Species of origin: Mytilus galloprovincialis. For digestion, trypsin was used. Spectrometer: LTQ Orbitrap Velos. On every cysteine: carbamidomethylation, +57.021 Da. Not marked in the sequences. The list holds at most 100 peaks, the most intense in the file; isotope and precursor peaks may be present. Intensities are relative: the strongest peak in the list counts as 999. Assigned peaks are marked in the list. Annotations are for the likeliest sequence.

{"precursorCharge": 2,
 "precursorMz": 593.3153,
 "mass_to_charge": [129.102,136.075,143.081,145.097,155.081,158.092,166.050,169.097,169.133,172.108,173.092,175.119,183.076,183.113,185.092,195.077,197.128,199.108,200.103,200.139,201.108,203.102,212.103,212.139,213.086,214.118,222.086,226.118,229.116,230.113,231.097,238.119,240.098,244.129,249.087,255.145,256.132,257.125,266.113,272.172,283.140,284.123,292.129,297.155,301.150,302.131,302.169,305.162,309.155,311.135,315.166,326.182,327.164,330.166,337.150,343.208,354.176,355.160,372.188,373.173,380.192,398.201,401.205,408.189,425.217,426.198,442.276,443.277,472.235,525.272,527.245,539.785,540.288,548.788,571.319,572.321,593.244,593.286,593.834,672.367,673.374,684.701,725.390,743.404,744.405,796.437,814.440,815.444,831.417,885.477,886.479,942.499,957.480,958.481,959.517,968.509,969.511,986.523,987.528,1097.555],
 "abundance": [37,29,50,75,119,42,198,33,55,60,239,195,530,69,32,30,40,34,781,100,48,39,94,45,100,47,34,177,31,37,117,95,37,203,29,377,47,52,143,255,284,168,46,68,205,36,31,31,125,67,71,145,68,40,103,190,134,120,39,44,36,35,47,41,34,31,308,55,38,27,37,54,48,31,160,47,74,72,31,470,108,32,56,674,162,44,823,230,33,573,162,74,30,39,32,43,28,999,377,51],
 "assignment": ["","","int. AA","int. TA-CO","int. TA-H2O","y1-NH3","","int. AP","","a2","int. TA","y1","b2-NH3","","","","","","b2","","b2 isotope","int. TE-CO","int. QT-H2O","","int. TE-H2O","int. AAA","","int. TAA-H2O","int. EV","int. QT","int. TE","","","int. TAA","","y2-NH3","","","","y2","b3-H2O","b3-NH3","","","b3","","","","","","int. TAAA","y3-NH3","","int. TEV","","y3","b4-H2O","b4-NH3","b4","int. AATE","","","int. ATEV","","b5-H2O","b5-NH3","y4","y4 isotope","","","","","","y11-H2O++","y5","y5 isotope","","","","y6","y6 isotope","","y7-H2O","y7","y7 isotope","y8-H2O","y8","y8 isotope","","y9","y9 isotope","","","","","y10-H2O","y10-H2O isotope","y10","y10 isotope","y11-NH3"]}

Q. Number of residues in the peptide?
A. The peptide has 12 residues.

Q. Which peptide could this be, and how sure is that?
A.
* AQTAAATEVAPR 0.99

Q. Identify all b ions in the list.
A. b2, b3 and b4.

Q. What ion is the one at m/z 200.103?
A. For m/z 200.103, the assignment is b2: the first 2 residues (AQ), charge 1+.

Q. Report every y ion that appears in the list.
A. y1, y2, y3, y4, y5, y6, y7, y8, y9 and y10.

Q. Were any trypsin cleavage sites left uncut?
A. Missed cleavages: none.